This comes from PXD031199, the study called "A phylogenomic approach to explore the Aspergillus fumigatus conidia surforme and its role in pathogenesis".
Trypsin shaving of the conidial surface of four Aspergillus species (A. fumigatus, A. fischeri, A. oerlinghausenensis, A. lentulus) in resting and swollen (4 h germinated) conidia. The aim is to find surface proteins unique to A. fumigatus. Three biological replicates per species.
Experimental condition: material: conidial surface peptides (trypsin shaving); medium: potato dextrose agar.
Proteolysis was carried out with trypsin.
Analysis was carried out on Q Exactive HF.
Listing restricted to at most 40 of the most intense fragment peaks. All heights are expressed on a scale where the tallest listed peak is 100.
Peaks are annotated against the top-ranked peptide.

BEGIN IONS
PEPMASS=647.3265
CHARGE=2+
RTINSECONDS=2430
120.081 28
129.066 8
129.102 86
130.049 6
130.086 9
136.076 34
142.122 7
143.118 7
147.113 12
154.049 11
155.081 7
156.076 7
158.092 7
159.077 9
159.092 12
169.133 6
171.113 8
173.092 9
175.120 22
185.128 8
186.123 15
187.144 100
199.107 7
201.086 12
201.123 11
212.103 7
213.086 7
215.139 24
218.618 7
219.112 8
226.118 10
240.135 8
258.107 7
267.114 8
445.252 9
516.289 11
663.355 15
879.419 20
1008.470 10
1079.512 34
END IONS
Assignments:
immonium F 120.08
y1-NH3 158.09
internal AE-CO 173.09
y1 175.12
internal IA 185.13
a2 187.14
internal AE 201.09
b2 215.14
internal FA 219.11
y4 445.25
y5 516.29
y6 663.36
y8 879.42
y9 1008.47
y10 1079.51
Proposed sequence: TIAESEFAAQAR
Confidence in the match: secure
Could also be: nothing close
Calculated monoisotopic mass: 1292.6361 Da
Precursor error: +1.8 ppm
Share of listed intensity explained: 50%
Bond coverage: 7 of 11
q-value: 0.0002
Neutral mass: 1292.638 Da